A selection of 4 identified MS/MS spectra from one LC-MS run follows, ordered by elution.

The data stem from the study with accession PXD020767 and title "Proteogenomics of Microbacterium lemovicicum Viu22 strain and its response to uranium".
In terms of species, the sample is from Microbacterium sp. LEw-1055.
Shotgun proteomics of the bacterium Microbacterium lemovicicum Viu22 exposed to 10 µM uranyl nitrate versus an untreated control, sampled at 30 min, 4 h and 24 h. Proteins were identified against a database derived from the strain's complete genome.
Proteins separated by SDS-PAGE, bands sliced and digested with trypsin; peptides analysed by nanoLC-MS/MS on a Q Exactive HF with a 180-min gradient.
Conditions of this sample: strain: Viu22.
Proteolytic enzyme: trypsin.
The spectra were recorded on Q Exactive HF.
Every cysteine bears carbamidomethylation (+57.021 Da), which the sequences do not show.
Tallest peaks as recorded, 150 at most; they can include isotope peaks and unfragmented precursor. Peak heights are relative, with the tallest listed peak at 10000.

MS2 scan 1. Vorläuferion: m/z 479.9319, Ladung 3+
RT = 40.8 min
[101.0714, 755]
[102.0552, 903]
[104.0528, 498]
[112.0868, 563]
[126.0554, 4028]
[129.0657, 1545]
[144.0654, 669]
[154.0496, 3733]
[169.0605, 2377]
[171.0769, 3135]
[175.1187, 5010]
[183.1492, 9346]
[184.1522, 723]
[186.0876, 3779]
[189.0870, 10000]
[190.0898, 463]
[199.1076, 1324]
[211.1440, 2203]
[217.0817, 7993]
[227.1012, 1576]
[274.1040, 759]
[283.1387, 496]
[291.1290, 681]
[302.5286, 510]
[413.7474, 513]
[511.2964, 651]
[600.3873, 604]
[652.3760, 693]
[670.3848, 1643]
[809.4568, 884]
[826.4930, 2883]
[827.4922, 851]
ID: SEGQPIPEVGLRR [fairly high, 90%]
Modified residues: none
Monoisotopic mass: 1436.7736 Da
Matched intensity: 73%
Ions assigned: 189.0870 a2 | 183.1492 internal PI-CO | 217.0817 b2 | 175.1187 y1 | 186.0876 internal GQ | 826.4930 y7 | 211.1440 internal PI | 227.1012 internal PE | 199.1076 internal PE-CO | 102.0552 immonium E | 809.4568 y7-NH3 | 827.4922 y7 iso1 | 274.1040 b3 | 101.0714 immonium Q | 184.1522 internal PI-CO iso1 | 652.3760 internal PEVGLR | 600.3873 y5 | 112.0868 immonium R-NH3 | 413.7474 y7++ | 283.1387 internal GQP | 190.0898 a2 iso1

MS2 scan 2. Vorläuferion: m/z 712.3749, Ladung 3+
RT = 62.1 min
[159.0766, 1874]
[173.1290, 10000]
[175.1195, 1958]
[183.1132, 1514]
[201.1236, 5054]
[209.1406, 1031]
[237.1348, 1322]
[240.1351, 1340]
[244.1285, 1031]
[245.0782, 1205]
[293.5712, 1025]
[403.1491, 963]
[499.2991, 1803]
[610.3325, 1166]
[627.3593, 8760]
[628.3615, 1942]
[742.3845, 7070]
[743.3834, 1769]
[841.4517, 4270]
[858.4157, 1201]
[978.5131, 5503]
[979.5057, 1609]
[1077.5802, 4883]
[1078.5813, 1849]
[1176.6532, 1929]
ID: VTGTDELDKVVHVDQGPIGR [fairly high, 90%]
Modified residues: none
Monoisotopic mass: 2134.1018 Da
Matched intensity: 95%
Ions assigned: 173.1290 a2 | 627.3593 y6 | 742.3845 y7 | 978.5131 y9 | 201.1236 b2 | 1077.5802 y10 | 841.4517 y8 | 175.1195 y1 | 628.3615 y6 iso1 | 1176.6532 y11 | 159.0766 internal TG | 1078.5813 y10 iso1 | 499.2991 y5 | 743.3834 y7 iso1 | 183.1132 b2-H2O | 240.1351 b3-H2O | 237.1348 internal VH | 245.0782 internal DE | 610.3325 y6-NH3 | 209.1406 internal VH-CO | 244.1285 internal DK | 403.1491 internal GTDE

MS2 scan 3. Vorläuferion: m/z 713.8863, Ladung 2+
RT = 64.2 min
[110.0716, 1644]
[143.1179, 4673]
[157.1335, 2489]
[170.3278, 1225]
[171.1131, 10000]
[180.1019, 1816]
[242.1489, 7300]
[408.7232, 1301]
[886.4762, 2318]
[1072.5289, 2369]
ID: VAAIADGAREGGLNL [fairly high, 90%]
Modified residues: none
Monoisotopic mass: 1425.7576 Da
Matched intensity: 76%
Protein match: Large ribosomal subunit protein uL18 (rplR, A0A147F576)
Ions assigned: 171.1131 b2 | 242.1489 b3 | 143.1179 a2 | 1072.5289 y11 | 886.4762 y9

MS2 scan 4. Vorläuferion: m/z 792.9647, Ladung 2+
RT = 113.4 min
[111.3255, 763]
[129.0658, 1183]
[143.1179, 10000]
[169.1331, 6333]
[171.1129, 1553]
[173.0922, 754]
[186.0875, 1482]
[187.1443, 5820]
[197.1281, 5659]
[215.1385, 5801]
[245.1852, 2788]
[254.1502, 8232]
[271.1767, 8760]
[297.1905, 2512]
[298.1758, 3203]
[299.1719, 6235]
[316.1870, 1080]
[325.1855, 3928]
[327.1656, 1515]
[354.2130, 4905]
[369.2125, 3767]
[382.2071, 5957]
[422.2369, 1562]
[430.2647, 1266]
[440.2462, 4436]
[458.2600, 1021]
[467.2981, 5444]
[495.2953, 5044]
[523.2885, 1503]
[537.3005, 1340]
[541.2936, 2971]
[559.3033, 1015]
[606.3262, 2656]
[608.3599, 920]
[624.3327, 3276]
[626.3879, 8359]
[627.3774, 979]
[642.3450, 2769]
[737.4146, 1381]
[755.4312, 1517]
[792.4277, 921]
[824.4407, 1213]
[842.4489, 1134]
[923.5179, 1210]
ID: TLTAATTISVPVGAGIL [fairly high, 90%]
Modified residues: none
Monoisotopic mass: 1583.9134 Da
Matched intensity: 57%
Ions assigned: 626.3879 y7 | 254.1502 internal PVG | 299.1719 internal GAGI | 382.2071 internal PVGAG | 187.1443 a2 | 215.1385 b2 | 197.1281 b2-H2O | 495.2953 internal PVGAGI | 440.2462 b5-H2O | 325.1855 internal PVGA | 369.2125 b4-H2O | 298.1758 b3-H2O | 541.2936 b6-H2O | 245.1852 y2 | 642.3450 b7-H2O | 755.4312 b8-H2O | 186.0875 internal GAG | 430.2647 y5 | 316.1870 b3 | 458.2600 b5 | 559.3033 b6